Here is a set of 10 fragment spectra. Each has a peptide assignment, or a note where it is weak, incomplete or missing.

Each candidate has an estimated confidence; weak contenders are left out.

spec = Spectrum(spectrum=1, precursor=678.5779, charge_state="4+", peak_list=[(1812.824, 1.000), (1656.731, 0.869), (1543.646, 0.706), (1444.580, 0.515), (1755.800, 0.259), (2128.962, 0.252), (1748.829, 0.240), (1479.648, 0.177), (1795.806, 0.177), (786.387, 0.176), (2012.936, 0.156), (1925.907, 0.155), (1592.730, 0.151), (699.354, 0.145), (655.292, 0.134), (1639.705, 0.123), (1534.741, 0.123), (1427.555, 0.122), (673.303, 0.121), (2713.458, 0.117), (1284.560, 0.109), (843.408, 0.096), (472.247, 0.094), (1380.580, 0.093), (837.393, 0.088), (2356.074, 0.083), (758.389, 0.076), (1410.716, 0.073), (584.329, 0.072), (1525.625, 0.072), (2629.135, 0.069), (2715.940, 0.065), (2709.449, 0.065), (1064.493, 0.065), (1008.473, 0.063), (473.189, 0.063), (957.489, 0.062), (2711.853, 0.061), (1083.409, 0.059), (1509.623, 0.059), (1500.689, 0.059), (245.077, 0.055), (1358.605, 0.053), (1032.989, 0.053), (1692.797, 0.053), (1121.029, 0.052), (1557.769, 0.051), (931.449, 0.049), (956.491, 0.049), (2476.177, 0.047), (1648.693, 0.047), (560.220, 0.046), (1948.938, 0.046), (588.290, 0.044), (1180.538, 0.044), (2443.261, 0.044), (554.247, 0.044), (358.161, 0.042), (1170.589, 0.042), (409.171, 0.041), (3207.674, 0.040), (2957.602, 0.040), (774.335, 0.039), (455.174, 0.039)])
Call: ILEDLDSLGVLVC[Carbamidomethyl]YM[Oxidation]HNHNHSTK
ID confidence: almost certain
Other contenders: none found
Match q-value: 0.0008 | Species: Mus musculus
Fragment annotation:
y15	1812.824
y13	1656.731
y12	1543.646
y11	1444.580
y14	1755.800
y15-CH4SO	1748.829
y12-CH4SO	1479.648
y15-NH3	1795.806
b7	786.387
y17	2012.936
y16	1925.907
y13-CH4SO	1592.730
b6	699.354
y13-NH3	1639.705
y11-NH3	1427.555
y10	1284.560
y4	472.247
y11-CH4SO	1380.580
y7	837.393
y20	2356.074
a7	758.389
b5	584.329
y18^2	1064.493
internal EDLD	473.189
internal ED	245.077
y19^2	1121.029
b9	956.491
y17-CH4SO	1948.938
b20-NH3^2	1180.538
internal LED	358.161

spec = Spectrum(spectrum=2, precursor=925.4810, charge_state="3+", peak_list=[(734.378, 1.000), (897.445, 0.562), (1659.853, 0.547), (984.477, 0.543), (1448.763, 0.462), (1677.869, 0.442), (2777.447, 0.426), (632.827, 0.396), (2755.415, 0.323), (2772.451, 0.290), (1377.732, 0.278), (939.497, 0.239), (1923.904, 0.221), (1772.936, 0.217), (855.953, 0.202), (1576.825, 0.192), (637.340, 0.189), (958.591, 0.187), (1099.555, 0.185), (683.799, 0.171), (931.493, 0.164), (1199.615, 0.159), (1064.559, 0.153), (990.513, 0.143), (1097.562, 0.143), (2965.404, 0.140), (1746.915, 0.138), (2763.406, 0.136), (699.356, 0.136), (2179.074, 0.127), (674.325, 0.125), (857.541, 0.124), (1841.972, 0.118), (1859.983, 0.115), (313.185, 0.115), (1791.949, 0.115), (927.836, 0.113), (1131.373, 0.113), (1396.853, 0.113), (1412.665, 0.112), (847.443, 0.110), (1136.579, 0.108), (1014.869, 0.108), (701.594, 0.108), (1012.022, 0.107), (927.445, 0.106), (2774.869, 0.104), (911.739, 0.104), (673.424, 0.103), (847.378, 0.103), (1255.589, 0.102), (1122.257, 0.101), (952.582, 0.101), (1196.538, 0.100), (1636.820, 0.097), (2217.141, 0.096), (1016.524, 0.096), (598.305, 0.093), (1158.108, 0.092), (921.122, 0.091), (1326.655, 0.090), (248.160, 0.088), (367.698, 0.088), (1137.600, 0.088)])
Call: THINLLC[Carbamidomethyl]GGVAGAIAQTISYPFDVTR
ID confidence: highly likely
Other contenders: none found
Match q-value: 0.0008 | Species: Mus musculus
Fragment annotation:
y6	734.378
y7	897.445
b17-H2O	1659.853
y8	984.477
b15	1448.763
b17	1677.869
b13^2	632.827
b14	1377.732
b19^2	939.497
b18-H2O	1772.936
b16	1576.825
y9	1097.562
y12^2	699.356
y21-NH3	2179.074
b19-H2O	1859.983
internal IAQ	313.185
b11	1136.579
b20-H2O^2	1012.022
y11	1326.655
y6^2	367.698

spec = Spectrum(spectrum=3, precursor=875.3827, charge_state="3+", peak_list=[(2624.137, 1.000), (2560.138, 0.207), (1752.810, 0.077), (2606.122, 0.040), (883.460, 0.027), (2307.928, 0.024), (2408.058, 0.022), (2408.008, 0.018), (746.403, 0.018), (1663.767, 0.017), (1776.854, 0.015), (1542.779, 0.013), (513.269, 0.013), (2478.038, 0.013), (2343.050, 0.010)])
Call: SEM[Oxidation]EM[Oxidation]AHLYSLC[Carbamidomethyl]DAAHAQTEVAK
ID confidence: highly likely
Other contenders: none found
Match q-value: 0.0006
Fragment annotation:
p	2624.137
y8	883.460
b20	2307.928
y21	2408.058
y7	746.403
y15	1663.767
y16	1776.854
y10^2	513.269
b22	2478.038

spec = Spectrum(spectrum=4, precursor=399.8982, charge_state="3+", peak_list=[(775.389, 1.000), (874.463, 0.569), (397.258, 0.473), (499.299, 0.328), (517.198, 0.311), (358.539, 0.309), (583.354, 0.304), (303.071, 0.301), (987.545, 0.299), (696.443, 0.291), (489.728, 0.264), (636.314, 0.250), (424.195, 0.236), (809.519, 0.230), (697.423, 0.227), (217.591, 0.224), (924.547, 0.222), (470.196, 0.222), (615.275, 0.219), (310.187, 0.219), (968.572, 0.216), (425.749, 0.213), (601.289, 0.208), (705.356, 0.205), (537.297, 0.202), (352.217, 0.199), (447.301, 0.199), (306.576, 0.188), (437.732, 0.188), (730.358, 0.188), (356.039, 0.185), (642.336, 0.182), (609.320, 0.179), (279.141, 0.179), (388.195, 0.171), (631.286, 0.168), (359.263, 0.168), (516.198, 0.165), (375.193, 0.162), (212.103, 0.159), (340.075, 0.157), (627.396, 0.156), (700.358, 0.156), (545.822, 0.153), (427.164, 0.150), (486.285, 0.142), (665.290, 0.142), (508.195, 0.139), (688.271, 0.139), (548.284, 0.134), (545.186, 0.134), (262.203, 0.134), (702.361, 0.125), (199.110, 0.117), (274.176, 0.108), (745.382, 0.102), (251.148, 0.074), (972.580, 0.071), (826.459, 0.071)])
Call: LPIVAC[Carbamidomethyl]FHLK
ID confidence: highly likely
Other contenders: none found
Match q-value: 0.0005
Fragment annotation:
y6	775.389
y7	874.463
y3	397.258
y8	987.545
y7^2	437.732
y6^2	388.195
internal AC[Carbamidomethyl]FH	516.198

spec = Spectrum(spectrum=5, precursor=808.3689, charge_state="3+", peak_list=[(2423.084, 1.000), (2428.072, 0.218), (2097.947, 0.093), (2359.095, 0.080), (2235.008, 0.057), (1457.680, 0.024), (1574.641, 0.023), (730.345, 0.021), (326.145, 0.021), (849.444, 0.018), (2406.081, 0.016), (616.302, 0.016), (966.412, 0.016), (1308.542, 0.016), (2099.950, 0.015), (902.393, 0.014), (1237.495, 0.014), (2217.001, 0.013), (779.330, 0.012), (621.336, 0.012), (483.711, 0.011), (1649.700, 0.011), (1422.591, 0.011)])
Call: TSHPVVIDMPEHNPGQM[Oxidation]GGTM[Oxidation]R
ID confidence: about even
Other contenders: none found
Fragment annotation:
p	2423.084
y19	2097.947
y20	2235.008
b13	1457.680
y14	1574.641
b3	326.145
b8	849.444
y9	966.412
y20-H2O	2217.001
b6	621.336
y9^2	483.711

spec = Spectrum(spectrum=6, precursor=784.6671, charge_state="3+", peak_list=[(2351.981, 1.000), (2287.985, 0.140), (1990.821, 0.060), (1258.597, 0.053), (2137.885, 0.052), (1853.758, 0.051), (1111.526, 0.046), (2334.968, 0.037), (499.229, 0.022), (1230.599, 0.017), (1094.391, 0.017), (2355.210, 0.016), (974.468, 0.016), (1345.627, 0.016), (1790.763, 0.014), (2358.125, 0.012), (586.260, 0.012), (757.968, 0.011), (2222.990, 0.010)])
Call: DVFHSLFQHFSYNC[Carbamidomethyl]M[Oxidation]M[Oxidation]EK
ID confidence: highly likely
Other contenders: none found
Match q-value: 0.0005 | Species: Mus musculus
Fragment annotation:
p	2351.981
y15	1990.821
b10	1258.597
y16	2137.885
y14	1853.758
b9	1111.526
b4	499.229
a10	1230.599
y8	1094.391
b8	974.468
b11	1345.627
b5	586.260

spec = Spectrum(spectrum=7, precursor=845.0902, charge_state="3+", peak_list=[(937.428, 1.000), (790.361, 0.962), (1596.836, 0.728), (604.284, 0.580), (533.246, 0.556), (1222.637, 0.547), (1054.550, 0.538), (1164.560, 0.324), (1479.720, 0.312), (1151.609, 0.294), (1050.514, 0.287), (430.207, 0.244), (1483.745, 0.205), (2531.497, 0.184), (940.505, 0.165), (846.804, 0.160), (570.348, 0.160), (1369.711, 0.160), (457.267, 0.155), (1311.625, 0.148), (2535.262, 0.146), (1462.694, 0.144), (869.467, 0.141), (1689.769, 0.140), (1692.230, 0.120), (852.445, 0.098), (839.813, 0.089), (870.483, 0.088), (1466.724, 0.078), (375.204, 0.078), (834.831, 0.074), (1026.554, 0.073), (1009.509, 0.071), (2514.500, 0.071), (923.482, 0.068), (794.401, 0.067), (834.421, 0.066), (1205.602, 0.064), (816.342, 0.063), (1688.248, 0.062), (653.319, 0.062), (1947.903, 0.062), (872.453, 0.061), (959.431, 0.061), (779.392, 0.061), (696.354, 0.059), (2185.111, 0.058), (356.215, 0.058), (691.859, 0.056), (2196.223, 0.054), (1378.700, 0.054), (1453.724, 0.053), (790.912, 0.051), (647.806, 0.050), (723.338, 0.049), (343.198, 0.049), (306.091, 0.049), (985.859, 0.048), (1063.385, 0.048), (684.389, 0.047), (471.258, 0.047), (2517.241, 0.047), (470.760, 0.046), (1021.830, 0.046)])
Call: [Gln->pyro-Glu]-QDFLPWKSLASIVQFYYMWK
ID confidence: about even
Other contenders: none found
Fragment annotation:
y6	937.428
y5	790.361
b14	1596.836
y7^2	533.246
y8	1164.560
b12	1369.711
internal VQF	375.204
b15^2	872.453

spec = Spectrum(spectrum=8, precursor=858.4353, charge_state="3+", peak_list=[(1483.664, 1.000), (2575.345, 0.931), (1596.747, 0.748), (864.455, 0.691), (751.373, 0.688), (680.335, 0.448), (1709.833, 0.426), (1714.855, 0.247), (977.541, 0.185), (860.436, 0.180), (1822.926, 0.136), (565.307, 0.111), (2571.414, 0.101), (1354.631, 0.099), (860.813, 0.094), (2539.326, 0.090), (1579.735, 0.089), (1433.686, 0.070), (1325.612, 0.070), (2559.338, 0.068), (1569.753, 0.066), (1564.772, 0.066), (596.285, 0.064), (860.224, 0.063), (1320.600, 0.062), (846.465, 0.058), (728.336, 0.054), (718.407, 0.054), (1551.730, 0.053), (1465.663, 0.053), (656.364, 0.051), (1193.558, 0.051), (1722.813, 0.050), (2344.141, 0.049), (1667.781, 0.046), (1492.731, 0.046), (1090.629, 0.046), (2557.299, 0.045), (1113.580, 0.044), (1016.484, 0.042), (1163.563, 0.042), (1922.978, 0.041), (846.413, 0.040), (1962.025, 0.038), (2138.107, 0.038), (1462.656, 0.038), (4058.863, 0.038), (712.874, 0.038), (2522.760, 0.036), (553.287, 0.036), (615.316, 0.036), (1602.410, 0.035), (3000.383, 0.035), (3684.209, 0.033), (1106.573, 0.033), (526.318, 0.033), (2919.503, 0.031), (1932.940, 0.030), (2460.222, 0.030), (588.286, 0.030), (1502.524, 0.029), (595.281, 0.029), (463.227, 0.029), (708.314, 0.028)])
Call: YGLFQHIC[Carbamidomethyl]TAYELILADGSFVR
ID confidence: highly likely
Other contenders: none found
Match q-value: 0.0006 | Species: Mus musculus
Fragment annotation:
b12	1483.664
b13	1596.747
y8	864.455
y7	751.373
y6	680.335
b14	1709.833
y15	1714.855
y9	977.541
b15	1822.926
y5	565.307
b11	1354.631
b13-NH3	1579.735
b10^2	596.285
b12-H2O	1465.663
y10	1090.629
b14-H2O^2	846.413
b4-H2O	463.227

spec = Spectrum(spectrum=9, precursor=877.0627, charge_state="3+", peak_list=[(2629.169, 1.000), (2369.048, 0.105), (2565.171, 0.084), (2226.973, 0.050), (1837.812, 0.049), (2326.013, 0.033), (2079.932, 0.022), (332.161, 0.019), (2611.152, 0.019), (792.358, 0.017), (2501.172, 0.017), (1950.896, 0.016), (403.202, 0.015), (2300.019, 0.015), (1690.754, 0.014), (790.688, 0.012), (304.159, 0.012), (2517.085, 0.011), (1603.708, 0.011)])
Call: LM[Oxidation]AAM[Oxidation]EIFSAQQQEDIKDEDER
ID confidence: highly likely
Other contenders: none found
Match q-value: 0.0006 | Species: Mus musculus
Fragment annotation:
p	2629.169
y20	2369.048
y18	2226.973
y15	1837.812
b20	2326.013
y17	2079.932
b3	332.161
b7	792.358
y16	1950.896
b4	403.202
y14	1690.754
y2	304.159
y13	1603.708

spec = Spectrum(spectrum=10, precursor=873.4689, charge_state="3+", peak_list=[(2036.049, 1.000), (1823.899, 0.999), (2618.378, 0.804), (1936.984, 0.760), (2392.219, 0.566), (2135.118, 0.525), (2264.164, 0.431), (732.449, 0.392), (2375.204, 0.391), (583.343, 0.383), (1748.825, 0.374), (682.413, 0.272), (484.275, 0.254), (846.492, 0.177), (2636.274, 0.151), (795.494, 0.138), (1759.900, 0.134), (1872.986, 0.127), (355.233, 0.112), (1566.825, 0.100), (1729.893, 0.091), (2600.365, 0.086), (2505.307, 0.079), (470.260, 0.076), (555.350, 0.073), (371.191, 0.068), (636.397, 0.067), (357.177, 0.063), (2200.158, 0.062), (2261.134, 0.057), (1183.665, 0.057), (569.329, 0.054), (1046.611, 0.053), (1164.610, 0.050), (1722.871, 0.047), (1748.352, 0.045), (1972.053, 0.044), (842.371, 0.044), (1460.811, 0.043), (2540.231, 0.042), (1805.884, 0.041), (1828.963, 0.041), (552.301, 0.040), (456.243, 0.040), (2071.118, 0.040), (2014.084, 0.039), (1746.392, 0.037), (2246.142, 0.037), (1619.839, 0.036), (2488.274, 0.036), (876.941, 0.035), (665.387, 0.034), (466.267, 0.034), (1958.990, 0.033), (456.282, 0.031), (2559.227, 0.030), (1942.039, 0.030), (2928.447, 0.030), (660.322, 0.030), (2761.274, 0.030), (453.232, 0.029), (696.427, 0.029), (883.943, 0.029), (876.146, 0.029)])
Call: LLQEVVLGM[Oxidation]C[Carbamidomethyl]YLHSLNPPLLHR
ID confidence: almost certain
Other contenders: none found
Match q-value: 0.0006 | Species: Mus musculus
Fragment annotation:
y17	2036.049
y15	1823.899
p	2618.378
y16	1936.984
y20	2392.219
y18	2135.118
y19	2264.164
y6	732.449
y20-NH3	2375.204
b5	583.343
b6	682.413
b4	484.275
y7	846.492
b7	795.494
y15-CH4SO	1759.900
y16-CH4SO	1872.986
b3	355.233
y21	2505.307
internal LQEV	470.260
a5	555.350
internal LQE	371.191
internal QEV	357.177
y19-CH4SO	2200.158
y10	1183.665
y9	1046.611
y17-CH4SO	1972.053
y15-H2O	1805.884
internal QEVV	456.243
y18-CH4SO	2071.118
y19-H2O	2246.142
y13	1619.839
y21-NH3	2488.274
b6-NH3	665.387
b4-H2O	466.267
a4	456.282
y14^2	883.943

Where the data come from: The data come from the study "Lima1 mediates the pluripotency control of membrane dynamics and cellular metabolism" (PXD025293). The sample was prepared from Mus musculus. enzyme=trypsin. Mass spectrometer used: timsTOF Pro. Processing: isotope clusters collapsed and converted to charge 1; other peaks left as measured.